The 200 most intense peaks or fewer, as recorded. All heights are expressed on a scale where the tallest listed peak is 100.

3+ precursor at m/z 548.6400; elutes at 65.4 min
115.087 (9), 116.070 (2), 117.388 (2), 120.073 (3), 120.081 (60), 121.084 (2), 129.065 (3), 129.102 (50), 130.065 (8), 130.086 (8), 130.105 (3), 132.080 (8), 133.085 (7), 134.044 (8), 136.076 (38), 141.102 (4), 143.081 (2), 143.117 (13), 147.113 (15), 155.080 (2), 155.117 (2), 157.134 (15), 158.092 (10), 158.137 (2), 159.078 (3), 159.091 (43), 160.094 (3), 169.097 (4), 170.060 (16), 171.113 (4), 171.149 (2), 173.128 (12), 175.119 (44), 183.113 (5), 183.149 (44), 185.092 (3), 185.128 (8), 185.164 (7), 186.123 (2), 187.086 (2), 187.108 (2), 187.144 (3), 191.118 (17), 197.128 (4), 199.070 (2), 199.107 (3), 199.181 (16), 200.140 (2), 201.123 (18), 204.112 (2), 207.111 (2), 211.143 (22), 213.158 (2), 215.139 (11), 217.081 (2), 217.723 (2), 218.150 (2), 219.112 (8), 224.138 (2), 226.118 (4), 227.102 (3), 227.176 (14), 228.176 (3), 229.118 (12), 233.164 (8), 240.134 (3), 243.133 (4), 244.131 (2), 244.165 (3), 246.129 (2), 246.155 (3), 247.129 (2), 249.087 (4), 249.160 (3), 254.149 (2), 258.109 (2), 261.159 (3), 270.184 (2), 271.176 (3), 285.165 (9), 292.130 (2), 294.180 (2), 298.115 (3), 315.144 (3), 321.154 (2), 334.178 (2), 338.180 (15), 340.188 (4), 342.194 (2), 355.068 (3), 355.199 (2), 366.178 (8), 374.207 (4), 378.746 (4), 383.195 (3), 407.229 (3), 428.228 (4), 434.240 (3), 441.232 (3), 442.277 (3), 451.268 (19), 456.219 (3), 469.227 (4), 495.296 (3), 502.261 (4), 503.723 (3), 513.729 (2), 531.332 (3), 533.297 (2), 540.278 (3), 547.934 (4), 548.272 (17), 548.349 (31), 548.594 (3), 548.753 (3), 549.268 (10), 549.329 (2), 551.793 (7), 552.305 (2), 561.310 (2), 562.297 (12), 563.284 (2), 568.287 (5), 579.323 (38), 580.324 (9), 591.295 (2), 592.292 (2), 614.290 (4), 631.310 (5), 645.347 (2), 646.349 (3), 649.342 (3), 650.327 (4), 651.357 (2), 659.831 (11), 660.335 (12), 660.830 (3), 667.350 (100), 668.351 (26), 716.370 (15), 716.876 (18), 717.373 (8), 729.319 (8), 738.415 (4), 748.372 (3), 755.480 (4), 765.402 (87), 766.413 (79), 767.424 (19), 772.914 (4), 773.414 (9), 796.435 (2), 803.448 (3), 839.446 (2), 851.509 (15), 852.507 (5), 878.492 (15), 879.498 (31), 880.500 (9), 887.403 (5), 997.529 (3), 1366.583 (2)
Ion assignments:
175.119: y1+
338.180: y2+
451.268: y3+
579.323: y4+
765.402: y5+
878.492: y6+
285.165: b2+
495.296: b4+
667.350: b6+
334.178: b6++
879.498: b8+
533.297: b9++
158.092: y1-NH3+
321.154: y2-NH3+
434.240: y3-NH3+
561.310: y4-H2O+
562.297: y4-NH3+
748.372: y5-NH3+
649.342: b6-H2O+
650.327: b6-NH3+
645.347: b11-NH3++
851.509: a8+
143.117: int(LG-CO)
171.113: int(LG)
183.149: int(PL-CO)
185.164: int(VI-CO)
211.143: int(PL)
213.158: int(VI)
226.118: int(QP)
315.144: int(WQ)
428.228: int(IWQ)
136.076: Y immonium
159.091: W immonium
160.094: W immonium 13C
580.324: y4+ 13C
668.351: b6+ 13C
852.507: a8+ 13C
880.500: b8+ 13C
Match: RQPLGDVIWQLYR (0.99)
Modified residues: none
Formula: C76H118N22O19
Theoretical neutral mass: 1642.8944 Da
Cleavages seen: 9 of 12

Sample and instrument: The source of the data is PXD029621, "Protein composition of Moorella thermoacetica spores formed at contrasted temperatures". Source species: Moorella thermoacetica ATCC 39073. Recorded for this sample: strain: ATCC 39073; material: spores; treatment: sporulation at 55 °C; medium: meat liver agar; extract: total spore protein extract. Digestion enzyme: trypsin. Run on Exactive Plus, fragmented with HCD.